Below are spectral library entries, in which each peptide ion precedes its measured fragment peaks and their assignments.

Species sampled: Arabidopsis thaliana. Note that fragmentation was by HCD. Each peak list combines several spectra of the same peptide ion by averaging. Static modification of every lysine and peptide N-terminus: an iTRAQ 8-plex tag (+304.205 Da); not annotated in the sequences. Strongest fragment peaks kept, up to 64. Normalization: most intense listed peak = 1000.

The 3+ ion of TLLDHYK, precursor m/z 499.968
106.646(16); 109.458(25)
109.474(28); 109.491(27)
109.803(26); 110.071(1000) imm. H
110.339(29); 129.102(36)
130.086(22); 136.075(131) imm. Y
139.086(38); 141.093(77)
141.483(16); 141.508(30)
143.100(44); 145.100(76)
147.107(31); 149.116(24)
153.106(64); 157.097(26)
159.104(44); 161.110(29)
163.096(16); 163.111(42)
165.117(23); 171.042(16)
175.118(27); 176.106(21)
184.828(38); 187.143(22)
201.184(243); 203.183(136)
205.190(83); 207.087(15)
215.119(37); 219.194(137)
221.194(68); 223.201(37)
225.097(55) int. DH-CO; 233.131(22)
236.064(23); 251.571(20)
253.092(58) int. DH; 273.133(31) int. HY-CO
301.127(30) int. HY; 305.205(28) cleaved tag
320.172(20); 323.218(37)
362.227(45); 362.265(56)
388.247(152); 396.195(19)
406.256(119) b1; 418.293(33)
451.314(143) y1; 452.310(21) y1 M+1
473.338(19); 491.342(36) a2
519.340(132) b2; 566.031(25)
614.375(71) y2; 632.421(43) b3
747.451(145) b4; 751.437(18) y3
ID confidence: 0.99

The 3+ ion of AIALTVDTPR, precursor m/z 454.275
143.100(47); 145.100(60)
153.109(61); 157.133(62)
158.092(74) y1-NH3; 173.128(202)
175.118(253) y1; 201.184(86)
203.183(50); 255.145(341) y2-NH3
272.172(187) y2; 304.225(66)
305.209(63) cleaved tag; 329.193(220) y9(3+)
348.253(68) a1; 373.219(288) y3
376.246(1000) b1; 461.334(87) a2
488.245(144) y4; 560.368(211) b3
587.314(87) y5; 688.365(90) y6
ID confidence: 0.99

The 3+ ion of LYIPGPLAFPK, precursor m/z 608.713
109.519(267); 155.081(365) int. PG
183.149(375); 201.184(423)
203.183(236); 219.195(266)
274.687(265) y2(2+); 337.223(235)
418.292(931) b1; 451.313(463) y1
548.367(548) y2; 553.362(250) a2
581.356(1000) b2; 694.438(627) b3
848.513(405) b5
ID confidence: 0.99